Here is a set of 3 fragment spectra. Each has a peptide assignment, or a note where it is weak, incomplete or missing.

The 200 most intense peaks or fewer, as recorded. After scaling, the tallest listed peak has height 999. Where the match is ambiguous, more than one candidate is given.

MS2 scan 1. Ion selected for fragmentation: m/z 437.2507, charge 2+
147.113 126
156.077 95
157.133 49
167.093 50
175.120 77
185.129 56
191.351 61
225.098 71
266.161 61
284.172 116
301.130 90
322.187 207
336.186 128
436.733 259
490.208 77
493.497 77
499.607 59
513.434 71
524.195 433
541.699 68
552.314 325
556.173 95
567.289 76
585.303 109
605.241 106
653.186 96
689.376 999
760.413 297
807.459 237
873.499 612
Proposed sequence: not identified
Measured neutral mass: 872.487 Da

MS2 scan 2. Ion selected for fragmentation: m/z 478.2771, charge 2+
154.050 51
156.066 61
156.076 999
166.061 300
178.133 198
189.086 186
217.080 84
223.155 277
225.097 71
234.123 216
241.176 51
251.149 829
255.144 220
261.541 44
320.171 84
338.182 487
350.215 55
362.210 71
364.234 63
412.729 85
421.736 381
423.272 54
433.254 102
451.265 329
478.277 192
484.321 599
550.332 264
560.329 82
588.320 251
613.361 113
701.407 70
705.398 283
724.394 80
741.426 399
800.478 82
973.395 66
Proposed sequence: unknown
Measured neutral mass: 954.540 Da

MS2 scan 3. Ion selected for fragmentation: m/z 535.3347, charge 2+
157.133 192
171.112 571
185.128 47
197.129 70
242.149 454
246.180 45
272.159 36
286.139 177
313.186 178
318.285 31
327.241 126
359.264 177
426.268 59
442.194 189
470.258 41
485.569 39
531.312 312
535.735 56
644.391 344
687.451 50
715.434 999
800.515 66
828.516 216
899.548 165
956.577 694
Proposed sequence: no reliable match
Measured neutral mass: 1068.655 Da

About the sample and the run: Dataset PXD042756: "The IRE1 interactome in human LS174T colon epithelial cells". The sample was prepared from Homo sapiens. Affinity purification mass spectrometry in LS174T colon epithelial cells compared interaction partners of FLAG-tagged IRE1beta and IRE1alpha against empty-vector control cells. Transgene expression was induced with doxycycline, with three pulldown repeats per condition. Proteins were proteolysed with trypsin. Spectra from Q Exactive. Processing: isotope clusters collapsed and converted to charge 1; other peaks left as measured.